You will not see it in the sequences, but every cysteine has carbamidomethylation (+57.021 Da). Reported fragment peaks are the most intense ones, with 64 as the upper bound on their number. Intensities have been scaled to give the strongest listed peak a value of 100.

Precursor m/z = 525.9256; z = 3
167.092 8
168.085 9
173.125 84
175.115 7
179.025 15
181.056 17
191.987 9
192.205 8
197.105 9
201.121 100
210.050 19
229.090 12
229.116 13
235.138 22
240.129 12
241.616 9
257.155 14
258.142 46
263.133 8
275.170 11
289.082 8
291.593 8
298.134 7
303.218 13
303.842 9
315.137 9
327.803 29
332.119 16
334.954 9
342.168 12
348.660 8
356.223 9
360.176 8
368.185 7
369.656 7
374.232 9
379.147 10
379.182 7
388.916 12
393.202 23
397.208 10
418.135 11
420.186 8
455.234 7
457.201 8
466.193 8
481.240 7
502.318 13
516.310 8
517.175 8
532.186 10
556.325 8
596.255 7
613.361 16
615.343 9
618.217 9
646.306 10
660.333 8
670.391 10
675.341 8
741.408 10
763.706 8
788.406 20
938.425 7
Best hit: TVDLNNCQEKVQK
How sure: 90%
Mods: only the fixed ones
Formula: C64H110N20O24S
Theoretical neutral mass: 1574.7723 Da
Precursor error: -11.0 ppm
Bond coverage: 4 of 12
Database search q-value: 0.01
Measured neutral mass: 1574.755 Da
Order not shown by the fragments: T1-V2, D3-E9, Q12-K13
Identified fragments:
167.092 8 none
168.085 9 none
173.125 84 a2
175.115 7 none
179.025 15 none
181.056 17 none
191.987 9 none
192.205 8 none
197.105 9 none
201.121 100 b2
210.050 19 none
229.090 12 none
229.116 13 none
235.138 22 none
240.129 12 none
241.616 9 none
257.155 14 none
258.142 46 y2-NH3
263.133 8 none
275.170 11 y2
289.082 8 none
291.593 8 none
298.134 7 b3-H2O
303.218 13 none
303.842 9 none
315.137 9 none
327.803 29 none
332.119 16 none
334.954 9 none
342.168 12 none
348.660 8 none
356.223 9 y3-H2O
360.176 8 none
368.185 7 none
369.656 7 none
374.232 9 y3
379.147 10 none
379.182 7 none
388.916 12 none
393.202 23 none
397.208 10 none
418.135 11 CQE internal
420.186 8 none
455.234 7 none
457.201 8 DLNN internal
466.193 8 none
481.240 7 none
502.318 13 y4
516.310 8 none
517.175 8 NNCQ internal
532.186 10 NCQE internal
556.325 8 none
596.255 7 none
613.361 16 y5-H2O
615.343 9 none
618.217 9 none
646.306 10 none
660.333 8 none
670.391 10 none
675.341 8 none
741.408 10 y6-H2O
763.706 8 none
788.406 20 none
938.425 7 none

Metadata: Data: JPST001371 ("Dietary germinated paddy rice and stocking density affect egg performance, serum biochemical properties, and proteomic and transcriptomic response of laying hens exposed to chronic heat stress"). Taxonomy: Gallus gallus. Experimental condition: strain: Hy-line Brown; material: serum; heat stress: chronic cyclic 27-35 °C; method: nanoLC-MS/MS Q-TOF positive mode. Proteins were subjected to digestion with trypsin.